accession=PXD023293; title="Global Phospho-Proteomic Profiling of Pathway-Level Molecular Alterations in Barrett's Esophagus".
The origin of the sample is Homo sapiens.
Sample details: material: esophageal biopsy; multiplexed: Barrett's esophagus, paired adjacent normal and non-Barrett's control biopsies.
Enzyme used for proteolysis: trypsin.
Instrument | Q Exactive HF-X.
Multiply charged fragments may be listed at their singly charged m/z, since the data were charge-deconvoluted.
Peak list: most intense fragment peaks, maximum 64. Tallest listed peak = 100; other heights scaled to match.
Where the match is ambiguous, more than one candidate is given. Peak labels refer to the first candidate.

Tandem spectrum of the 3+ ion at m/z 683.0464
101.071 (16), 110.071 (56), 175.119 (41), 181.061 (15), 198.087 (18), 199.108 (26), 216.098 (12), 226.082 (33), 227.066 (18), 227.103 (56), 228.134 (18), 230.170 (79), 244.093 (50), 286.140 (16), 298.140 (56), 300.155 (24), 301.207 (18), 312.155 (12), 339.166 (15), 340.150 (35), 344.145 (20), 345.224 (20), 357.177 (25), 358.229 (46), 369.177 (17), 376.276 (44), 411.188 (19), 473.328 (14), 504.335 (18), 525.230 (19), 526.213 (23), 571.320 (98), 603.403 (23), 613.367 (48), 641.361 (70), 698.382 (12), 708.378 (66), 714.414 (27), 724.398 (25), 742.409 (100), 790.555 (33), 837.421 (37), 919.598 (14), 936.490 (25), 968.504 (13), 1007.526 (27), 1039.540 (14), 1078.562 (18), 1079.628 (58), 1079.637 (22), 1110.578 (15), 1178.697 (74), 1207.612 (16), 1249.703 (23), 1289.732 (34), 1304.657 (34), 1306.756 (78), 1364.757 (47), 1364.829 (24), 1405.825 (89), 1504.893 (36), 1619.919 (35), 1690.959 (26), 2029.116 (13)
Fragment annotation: y8 1405.825, cleaved tag 230.170, y7 1306.756, y6 1178.697, y5 1079.628, b2 244.093, y1 376.276, y9 1504.893, b3-NH3 340.150, y10 1619.919, y7-NH3 1289.732, b2-H2O 226.082, y3 790.555, y11 1690.959, b3 357.177, DLA internal 300.155, b5-NH3 526.213, b4-NH3 411.188, b5-H2O 525.230, b2-NH3 227.066, a1 101.071, ADV internal 286.140, b3-H2O 339.166, y4 919.598, b9 968.504, a2 216.098
Likeliest peptide: QDLADVVQVC[Carbamidomethyl]EGK[TMT6plex]K[TMT6plex] (firm)
PTMs: carbamidomethylation on C10, a TMT 6/10/11-plex tag on K13 and a TMT 6/10/11-plex tag on K14
Elemental formula: C82[13C]8H153N21[15N]2O28S
Precursor mass error: -0.6 ppm
Share of listed intensity explained: 43%
Bond coverage: 11 of 13
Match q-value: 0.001
Protein: Cytoplasmic dynein 1 heavy chain 1 (DYNC1H1, Q14204)
Organism: Homo sapiens
Measured neutral mass: 2046.117 Da